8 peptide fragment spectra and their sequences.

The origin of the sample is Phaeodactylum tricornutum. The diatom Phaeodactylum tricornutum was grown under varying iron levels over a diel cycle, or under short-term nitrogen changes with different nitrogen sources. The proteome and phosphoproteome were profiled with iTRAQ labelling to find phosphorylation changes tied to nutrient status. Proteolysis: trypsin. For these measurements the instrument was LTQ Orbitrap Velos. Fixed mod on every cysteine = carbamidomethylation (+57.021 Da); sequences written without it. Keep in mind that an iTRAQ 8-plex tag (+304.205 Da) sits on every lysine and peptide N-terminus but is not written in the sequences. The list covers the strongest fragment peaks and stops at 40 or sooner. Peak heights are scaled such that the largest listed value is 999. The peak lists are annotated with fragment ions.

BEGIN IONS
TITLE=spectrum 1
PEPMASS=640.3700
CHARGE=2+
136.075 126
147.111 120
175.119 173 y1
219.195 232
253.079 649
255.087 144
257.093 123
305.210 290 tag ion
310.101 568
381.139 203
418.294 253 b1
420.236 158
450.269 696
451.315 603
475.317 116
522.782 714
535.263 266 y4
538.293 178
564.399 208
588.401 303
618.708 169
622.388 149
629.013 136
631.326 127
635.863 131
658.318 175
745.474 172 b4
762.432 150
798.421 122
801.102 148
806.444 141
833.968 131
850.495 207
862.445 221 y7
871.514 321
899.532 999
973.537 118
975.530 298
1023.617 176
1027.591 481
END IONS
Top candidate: LVLDLSCR [85%]

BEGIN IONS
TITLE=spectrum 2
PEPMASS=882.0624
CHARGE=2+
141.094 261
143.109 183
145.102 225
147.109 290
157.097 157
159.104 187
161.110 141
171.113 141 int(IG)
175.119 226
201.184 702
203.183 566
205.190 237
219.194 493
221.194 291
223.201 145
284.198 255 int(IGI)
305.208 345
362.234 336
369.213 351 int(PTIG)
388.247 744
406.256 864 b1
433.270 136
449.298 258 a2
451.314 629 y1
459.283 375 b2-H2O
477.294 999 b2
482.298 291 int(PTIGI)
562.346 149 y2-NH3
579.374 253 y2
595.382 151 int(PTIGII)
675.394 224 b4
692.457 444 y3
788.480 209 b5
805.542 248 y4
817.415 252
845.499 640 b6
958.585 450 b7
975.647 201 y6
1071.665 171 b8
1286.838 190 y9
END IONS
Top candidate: TAPTIGIILQK [99%]

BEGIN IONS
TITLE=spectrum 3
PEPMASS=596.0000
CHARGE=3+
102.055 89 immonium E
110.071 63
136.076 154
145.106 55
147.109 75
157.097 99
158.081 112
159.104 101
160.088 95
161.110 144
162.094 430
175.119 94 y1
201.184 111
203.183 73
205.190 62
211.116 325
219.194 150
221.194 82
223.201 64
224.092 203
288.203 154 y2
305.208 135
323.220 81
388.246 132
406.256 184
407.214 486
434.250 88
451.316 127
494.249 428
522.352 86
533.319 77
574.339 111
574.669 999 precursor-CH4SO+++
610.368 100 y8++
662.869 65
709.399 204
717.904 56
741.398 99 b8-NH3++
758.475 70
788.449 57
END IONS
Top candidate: M(ox)DAEKVAELR [90%]

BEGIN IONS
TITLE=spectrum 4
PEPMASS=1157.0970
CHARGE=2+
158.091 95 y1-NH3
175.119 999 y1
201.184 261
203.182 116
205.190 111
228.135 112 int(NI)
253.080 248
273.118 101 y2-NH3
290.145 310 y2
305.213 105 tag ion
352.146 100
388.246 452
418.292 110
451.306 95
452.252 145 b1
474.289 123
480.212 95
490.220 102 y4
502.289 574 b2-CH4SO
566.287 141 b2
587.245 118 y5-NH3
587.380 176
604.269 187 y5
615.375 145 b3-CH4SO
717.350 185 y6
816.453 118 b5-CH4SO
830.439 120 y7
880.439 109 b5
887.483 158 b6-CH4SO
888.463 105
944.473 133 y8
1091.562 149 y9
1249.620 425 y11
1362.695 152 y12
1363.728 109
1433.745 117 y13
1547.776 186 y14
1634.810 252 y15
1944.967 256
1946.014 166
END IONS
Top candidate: M(ox)NISNAIGTFNILNAEDR [99%]

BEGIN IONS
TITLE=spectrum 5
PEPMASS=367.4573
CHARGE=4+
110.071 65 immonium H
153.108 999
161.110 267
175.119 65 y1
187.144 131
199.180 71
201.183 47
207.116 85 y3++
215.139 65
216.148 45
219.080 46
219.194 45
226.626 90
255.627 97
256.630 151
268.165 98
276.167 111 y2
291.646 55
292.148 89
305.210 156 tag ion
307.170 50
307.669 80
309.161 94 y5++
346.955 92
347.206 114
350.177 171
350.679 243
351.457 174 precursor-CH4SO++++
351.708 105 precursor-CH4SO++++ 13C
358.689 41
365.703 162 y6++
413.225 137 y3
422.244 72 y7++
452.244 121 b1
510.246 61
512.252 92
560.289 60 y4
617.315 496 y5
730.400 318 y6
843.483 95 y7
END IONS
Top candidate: M(ox)ATLLGFHTR [99%]

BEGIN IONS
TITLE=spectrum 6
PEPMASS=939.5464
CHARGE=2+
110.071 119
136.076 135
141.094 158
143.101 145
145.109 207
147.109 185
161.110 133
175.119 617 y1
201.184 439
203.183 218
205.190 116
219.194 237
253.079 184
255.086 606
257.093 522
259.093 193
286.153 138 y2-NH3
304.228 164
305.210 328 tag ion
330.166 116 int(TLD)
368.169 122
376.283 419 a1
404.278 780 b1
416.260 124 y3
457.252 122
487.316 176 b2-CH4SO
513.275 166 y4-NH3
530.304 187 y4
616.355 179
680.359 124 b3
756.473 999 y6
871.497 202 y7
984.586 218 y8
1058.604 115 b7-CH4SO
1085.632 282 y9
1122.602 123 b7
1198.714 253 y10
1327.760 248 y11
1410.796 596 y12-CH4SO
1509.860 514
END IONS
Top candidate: VM(ox)ELTLDLINLQR [90%]

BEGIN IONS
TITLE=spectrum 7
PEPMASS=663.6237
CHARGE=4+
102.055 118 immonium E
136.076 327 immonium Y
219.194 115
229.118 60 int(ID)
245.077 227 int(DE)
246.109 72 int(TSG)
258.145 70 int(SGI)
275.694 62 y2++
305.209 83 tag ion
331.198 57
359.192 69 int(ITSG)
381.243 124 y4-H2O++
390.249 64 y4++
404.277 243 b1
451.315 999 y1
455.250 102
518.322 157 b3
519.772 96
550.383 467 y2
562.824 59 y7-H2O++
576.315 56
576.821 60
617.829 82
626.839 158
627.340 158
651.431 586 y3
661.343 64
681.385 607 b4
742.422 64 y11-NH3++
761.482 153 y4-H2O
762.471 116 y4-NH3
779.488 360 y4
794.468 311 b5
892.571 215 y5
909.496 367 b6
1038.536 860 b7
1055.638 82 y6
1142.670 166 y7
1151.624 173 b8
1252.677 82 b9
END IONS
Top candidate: VGGYIDEITSGISYLQTVK [99%]

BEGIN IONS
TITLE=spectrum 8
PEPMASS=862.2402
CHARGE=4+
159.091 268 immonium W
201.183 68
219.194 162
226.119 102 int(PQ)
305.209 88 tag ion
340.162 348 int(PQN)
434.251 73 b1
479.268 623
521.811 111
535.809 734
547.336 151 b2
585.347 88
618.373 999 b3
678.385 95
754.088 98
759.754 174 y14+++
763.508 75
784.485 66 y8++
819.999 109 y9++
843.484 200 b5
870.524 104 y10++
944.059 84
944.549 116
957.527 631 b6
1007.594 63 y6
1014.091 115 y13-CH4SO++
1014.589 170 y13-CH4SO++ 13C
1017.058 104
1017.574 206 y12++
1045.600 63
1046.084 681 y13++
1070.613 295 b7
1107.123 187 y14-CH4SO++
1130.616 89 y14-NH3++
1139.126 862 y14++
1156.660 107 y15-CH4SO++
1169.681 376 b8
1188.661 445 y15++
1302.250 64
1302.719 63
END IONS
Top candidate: ELAPQNIVWGFM(ox)TAQKTEKVNI [99%]